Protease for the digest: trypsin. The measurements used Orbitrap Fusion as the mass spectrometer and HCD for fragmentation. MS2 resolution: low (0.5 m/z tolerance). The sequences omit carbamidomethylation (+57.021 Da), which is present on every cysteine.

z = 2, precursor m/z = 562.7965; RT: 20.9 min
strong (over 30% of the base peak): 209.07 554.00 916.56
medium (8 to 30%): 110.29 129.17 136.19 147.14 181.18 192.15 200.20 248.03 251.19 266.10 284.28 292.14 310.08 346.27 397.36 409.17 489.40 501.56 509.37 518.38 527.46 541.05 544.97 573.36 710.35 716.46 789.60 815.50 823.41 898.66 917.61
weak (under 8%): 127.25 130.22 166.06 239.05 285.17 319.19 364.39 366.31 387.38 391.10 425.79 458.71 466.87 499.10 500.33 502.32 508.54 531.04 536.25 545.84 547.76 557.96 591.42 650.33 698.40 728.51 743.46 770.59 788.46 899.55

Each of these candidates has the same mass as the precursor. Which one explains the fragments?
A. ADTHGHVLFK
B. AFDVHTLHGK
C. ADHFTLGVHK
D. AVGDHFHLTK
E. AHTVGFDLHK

E
b and y ions matched: 4 for A, 5 for B, 4 for C, 4 for D and 14 for E.

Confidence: 99%
What each peak is: y1-H2O (129.17), y1 (147.14), a2 (181.18), b2-NH3 (192.15), b2 (209.07), y2 (284.28), b3-H2O (292.14), b3 (310.08), y3 (397.36), b4 (409.17), y9²⁺ (527.46), precursor-H2O²⁺ (554.00), y6-H2O (698.40), b7-H2O (710.35), y6 (716.46), b7 (728.51), y7 (815.50), b8-H2O (823.41), y8 (916.56), y8+i (917.61)